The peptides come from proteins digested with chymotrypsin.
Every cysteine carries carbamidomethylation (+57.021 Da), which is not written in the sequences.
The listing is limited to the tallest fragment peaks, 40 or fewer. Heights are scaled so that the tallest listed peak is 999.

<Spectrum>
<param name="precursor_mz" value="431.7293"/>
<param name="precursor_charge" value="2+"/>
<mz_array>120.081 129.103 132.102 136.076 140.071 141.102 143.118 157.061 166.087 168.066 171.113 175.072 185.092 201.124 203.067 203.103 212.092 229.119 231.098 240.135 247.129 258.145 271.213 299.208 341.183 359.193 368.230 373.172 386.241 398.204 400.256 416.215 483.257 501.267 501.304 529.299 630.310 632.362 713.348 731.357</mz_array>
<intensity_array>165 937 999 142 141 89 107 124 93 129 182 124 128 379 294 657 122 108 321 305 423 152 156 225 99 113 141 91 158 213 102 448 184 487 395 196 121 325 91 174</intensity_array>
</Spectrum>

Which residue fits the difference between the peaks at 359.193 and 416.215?
Measured gap 57.022 versus residue mass 57.021: a match to glycine (G).

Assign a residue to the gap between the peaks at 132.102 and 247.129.
The peaks are 115.027 apart, matching aspartate (D) with residue mass 115.027.

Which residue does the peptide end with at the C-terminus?
L/I, leucine or isoleucine.

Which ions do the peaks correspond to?
132.10: y1
247.13: y2
632.36: y6
231.10: b2
359.19: b3
416.22: b4
529.30: b5
731.36: b7
229.12: y2-18
341.18: b3-18
398.20: b4-18
713.35: b7-18
203.10: a2
501.30: a5
143.12: internal-GI-28
171.11: internal-GI
175.07: internal-SD-28
201.12: internal-IS
203.07: internal-SD
240.14: internal-EK-18
258.15: internal-EK
299.21: internal-KGI
373.17: internal-GISD
386.24: internal-KGIS

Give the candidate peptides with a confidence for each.
TEKGISDL
Confidence: confident
Also possible: n/a

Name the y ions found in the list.
y1, y2 and y6.

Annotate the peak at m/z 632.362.
Peak at m/z 632.362, assigned y6: the last 6 residues (KGISDL), charge 1+.